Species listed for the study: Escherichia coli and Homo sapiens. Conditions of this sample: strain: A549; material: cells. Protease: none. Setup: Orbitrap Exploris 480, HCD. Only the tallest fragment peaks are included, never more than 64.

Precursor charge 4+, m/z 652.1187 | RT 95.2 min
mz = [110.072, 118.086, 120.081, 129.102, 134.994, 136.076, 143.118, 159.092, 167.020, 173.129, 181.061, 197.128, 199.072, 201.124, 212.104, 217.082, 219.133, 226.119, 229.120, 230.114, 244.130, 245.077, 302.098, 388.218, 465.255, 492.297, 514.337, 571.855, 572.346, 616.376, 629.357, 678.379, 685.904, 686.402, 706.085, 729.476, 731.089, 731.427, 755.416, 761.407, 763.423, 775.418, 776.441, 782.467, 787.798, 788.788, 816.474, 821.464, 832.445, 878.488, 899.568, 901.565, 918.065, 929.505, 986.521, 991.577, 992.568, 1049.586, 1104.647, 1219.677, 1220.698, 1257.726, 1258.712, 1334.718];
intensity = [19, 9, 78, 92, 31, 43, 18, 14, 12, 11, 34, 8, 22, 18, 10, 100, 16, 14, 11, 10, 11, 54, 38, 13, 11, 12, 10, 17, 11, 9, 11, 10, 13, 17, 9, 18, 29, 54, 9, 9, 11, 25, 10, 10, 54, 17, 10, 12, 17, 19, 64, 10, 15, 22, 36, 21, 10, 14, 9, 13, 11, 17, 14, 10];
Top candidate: DEGISFRGLFIIDDKGILRQITV
Probability: 0.90
Alternative assignments: n/a
Modifications: none; Formula: C118H193N31O35; Calculated monoisotopic mass: 2604.4275 Da; Precursor mass error: +7.0 ppm; Share of listed intensity explained: 48%; Bonds covered: 11 of 22; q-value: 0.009; From protein: Peroxiredoxin-1 (PRDX1, Q06830); Taxon: Homo sapiens; Stretches of unproven order: D1-E2, S5-I11, G16-L18, R19-I21
Ion assignments: 118.086: y(1) | 120.081: immonium F | 201.124: y(2)-H2O | 217.082: a(2) | 219.133: y(2) | 229.120: internal ID | 244.130: internal DK | 245.077: b(2) | 302.098: b(3) | 514.337: y(9)++ | 571.855: y(10)++ | 616.376: y(5) | 629.357: y(11)++ | 685.904: y(12)++ | 686.402: y(12)++ 13C | 731.089: y(19)+++ | 731.427: y(19)+++ 13C | 787.798: y(21)+++ | 899.568: y(8) | 986.521: b(18)-H2O++ | 1257.726: y(11)